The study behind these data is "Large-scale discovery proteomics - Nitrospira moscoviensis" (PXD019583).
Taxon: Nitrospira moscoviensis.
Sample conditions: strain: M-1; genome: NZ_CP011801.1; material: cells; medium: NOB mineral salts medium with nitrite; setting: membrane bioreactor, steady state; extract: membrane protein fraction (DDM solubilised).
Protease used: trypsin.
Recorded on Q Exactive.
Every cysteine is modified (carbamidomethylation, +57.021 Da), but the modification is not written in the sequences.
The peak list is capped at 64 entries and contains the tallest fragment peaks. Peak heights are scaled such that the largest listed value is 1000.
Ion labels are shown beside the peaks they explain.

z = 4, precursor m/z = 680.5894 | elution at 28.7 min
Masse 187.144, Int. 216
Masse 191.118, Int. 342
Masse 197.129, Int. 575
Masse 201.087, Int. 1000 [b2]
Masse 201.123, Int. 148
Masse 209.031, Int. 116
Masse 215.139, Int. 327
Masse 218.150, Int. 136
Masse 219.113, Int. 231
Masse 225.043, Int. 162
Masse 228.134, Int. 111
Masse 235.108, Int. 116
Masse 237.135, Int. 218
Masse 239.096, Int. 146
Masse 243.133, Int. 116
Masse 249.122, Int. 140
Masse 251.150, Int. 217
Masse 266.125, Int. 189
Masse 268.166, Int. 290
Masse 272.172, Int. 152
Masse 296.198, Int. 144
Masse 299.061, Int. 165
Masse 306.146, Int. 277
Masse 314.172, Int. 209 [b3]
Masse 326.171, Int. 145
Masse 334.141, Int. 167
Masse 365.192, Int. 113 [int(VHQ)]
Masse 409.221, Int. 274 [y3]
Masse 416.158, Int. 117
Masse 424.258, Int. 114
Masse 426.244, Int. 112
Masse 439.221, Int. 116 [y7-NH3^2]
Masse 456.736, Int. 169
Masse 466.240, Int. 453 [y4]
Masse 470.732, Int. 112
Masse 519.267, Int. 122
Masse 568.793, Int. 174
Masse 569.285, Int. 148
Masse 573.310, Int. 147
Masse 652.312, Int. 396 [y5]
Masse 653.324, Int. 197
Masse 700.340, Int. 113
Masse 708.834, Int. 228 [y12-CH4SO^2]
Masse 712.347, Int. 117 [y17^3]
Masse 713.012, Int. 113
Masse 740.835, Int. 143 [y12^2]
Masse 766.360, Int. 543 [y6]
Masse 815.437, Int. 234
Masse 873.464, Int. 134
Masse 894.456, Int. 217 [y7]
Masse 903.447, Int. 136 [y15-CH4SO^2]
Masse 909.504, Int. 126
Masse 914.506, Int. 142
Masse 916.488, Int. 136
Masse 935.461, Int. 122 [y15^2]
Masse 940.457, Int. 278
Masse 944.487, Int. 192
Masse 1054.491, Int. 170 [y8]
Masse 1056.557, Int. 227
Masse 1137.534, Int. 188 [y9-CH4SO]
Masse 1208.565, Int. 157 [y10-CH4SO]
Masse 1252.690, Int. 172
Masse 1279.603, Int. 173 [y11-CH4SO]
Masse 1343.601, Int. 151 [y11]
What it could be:
  AELTAVHQYLLHAAM(ox)CKNWGYAR, high, 99%
Mods: oxidation on M15
Molecular formula: C121H183N35O33S2
Calculated mass: 2718.3159 Da
Explained intensity: 38%
Cleavages seen: 12 of 22
Protein match: Bacterioferritin (bfrA, A0A0K2G9N6)
Stretches of unproven order: A1-E2, T4-V6, H7-Q8, Y9-L11, A13-M15, Y21-R23